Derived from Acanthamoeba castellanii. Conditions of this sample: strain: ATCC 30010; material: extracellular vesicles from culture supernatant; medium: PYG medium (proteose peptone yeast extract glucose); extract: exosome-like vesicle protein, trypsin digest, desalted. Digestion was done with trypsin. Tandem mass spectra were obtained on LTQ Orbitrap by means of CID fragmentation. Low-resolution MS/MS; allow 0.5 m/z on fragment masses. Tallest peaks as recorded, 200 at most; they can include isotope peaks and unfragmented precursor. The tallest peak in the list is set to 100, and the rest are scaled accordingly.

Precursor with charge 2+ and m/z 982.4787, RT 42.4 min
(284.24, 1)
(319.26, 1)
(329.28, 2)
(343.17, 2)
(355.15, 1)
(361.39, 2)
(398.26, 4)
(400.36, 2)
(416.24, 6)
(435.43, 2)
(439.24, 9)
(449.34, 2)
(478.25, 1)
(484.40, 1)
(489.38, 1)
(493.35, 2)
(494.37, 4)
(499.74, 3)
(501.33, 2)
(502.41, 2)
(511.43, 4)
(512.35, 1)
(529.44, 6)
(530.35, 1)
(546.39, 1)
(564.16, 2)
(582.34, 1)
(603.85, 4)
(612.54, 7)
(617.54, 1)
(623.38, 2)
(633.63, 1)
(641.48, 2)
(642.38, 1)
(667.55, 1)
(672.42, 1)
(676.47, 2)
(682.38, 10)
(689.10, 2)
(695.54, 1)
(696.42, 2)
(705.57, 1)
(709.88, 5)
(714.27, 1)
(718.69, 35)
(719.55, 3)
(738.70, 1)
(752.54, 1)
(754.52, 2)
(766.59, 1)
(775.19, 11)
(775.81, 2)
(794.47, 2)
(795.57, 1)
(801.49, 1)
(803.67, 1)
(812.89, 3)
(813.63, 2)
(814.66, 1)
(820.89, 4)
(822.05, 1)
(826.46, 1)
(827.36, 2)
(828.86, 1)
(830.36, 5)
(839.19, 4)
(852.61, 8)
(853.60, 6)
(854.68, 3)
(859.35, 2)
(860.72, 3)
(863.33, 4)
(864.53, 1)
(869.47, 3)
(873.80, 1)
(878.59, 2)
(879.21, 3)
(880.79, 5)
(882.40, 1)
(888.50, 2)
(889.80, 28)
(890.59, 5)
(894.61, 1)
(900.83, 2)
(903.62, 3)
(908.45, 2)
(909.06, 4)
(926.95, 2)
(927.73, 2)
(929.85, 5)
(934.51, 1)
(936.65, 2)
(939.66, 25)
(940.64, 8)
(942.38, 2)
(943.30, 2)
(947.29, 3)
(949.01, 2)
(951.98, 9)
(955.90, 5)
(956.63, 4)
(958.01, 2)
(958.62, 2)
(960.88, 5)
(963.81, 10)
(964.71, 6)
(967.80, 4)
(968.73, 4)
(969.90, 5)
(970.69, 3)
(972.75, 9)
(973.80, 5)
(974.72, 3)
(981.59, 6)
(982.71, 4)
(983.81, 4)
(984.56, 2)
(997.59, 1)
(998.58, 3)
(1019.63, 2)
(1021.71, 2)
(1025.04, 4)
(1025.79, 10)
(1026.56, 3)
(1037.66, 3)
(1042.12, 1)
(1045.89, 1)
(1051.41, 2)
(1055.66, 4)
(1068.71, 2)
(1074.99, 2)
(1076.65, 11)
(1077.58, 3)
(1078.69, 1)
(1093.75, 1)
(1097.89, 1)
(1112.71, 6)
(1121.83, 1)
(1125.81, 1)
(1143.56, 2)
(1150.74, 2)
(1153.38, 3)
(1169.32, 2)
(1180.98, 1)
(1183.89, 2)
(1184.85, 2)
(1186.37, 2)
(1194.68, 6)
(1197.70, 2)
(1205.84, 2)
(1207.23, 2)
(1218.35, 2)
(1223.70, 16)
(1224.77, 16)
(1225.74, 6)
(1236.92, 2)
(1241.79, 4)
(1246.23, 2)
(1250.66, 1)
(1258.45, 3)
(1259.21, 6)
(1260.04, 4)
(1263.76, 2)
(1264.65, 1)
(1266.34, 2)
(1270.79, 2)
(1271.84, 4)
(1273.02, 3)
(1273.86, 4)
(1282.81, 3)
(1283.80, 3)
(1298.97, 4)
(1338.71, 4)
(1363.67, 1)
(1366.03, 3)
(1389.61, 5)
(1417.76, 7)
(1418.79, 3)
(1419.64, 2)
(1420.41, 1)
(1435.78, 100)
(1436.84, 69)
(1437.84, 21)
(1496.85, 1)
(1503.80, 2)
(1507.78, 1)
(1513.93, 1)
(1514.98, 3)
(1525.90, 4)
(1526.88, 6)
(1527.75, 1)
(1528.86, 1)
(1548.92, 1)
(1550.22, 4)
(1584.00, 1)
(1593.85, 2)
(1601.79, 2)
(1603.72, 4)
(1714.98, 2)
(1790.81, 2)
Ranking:
1. SVTQIPDFHSGIQDTYR, 99%
Modified residues: none
Chemical formula: C86H130N24O29
Calculated monoisotopic mass: 1962.9436 Da
Precursor error: -0.4 ppm
Bond coverage: 10 of 16
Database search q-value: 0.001
Source protein: linoleate 8R-lipoxygenase (ACA1_097600, L8GJT1)
Residues: 484-500
Precursor neutral mass: 1962.943 Da
Cleavage: one end was not made by the enzyme
Residues whose order the peaks leave open: S1-V2, T3-Q4, G11-I12, Q13-D14, T15-R17
Assignments: b4-H2O 398.26, b4 416.24, y3 439.24, b5-H2O 511.43, b5 529.44, b5 13C 530.35, y5 682.38, y12^2 718.69, y13^2 775.19, y7 852.61, b8 888.50, y15^2 889.80, y8 939.66, y8 13C 940.64, b9 1025.79, y9 1076.65, y9 13C 1077.58, b10 1112.71, y10 1223.70, b12 1282.81, y11 1338.71, y12-H2O 1417.76, y12 1435.78, y12 13C 1436.84, b14 1525.90